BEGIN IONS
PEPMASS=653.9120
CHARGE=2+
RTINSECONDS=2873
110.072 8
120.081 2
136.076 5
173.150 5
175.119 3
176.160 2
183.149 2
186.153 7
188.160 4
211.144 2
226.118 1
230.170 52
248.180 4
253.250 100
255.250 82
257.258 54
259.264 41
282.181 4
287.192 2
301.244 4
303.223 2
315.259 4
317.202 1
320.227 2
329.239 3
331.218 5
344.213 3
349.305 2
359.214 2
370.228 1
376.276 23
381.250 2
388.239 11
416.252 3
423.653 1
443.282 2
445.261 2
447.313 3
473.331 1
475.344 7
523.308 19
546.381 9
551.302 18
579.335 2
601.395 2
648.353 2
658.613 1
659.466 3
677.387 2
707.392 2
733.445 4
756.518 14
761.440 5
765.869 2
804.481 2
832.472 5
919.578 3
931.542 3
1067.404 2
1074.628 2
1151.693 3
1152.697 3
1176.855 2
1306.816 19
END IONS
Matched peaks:
imm(Y): 136.076
whole tag: 230.170
internal PLA: 282.181
a1: 303.223
b1: 331.218
b2-H2O: 370.228
y1: 376.276
internal PLAV: 381.250
b2: 388.239
y2: 475.344
a3: 523.308
y3: 546.381
b3: 551.302
b4: 648.353
y4: 659.466
a5: 733.445
y5: 756.518
b5: 761.440
a6: 804.481
b6: 832.472
y6: 919.578
b7: 931.542
p: 1306.816
Candidates, best first:
* [TMT6plex]-TGYPLAVK[TMT6plex] 0.99
Molecular formula: C56[13C]8H105N11[15N]2O15
Precursor mass error: +2.5 ppm
Matched intensity: 37%
Cleavages seen: 7 of 7

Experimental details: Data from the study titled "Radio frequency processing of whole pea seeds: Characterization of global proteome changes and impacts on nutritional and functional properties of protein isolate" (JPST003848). The sample derives from Lathyrus oleraceus subsp. oleraceus. The sample: material: seed protein isolate. Proteolytic enzyme: trypsin. The spectra were recorded on Q Exactive.